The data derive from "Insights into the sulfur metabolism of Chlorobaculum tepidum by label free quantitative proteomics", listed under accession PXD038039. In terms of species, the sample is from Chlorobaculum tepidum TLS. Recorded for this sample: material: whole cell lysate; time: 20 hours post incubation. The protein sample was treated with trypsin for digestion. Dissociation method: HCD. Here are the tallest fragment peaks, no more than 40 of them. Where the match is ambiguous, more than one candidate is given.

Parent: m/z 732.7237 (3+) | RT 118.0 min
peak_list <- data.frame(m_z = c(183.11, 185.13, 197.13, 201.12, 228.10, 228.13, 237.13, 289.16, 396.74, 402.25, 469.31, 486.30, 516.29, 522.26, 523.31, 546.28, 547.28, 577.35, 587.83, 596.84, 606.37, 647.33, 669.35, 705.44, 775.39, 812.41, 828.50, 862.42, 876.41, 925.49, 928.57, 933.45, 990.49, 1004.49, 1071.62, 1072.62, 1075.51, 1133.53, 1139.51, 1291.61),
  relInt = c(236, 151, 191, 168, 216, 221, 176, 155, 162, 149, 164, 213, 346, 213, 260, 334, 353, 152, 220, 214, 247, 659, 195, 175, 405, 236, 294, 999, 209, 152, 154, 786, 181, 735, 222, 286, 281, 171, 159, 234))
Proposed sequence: KAGLVHVSLGTEAASQMNLNR (very high, 99%)
PTMs: none
Formula: C92H158N30O30S
Calculated monoisotopic mass: 2195.1481 Da
Share of listed intensity explained: 62%
Bonds covered: 14 of 20
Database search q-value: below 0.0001
Measured neutral mass: 2195.149 Da
Residues whose order the peaks leave open: K1-V5, G10-T11, N20-R21
Labelled peaks: b2-NH3 at 183.11, int SL at 201.12, int NL at 228.13, int VH at 237.13, y2 at 289.16, b8²⁺ at 396.74, y3 at 402.25, b5 at 469.31, y4 at 516.29, b11-H2O²⁺ at 523.31, b12-H2O²⁺ at 587.83, b12²⁺ at 596.84, b6 at 606.37, y5 at 647.33, b7 at 705.44, y6 at 775.39, y7 at 862.42, y8 at 933.45, y9 at 1004.49, y10 at 1133.53, y12 at 1291.61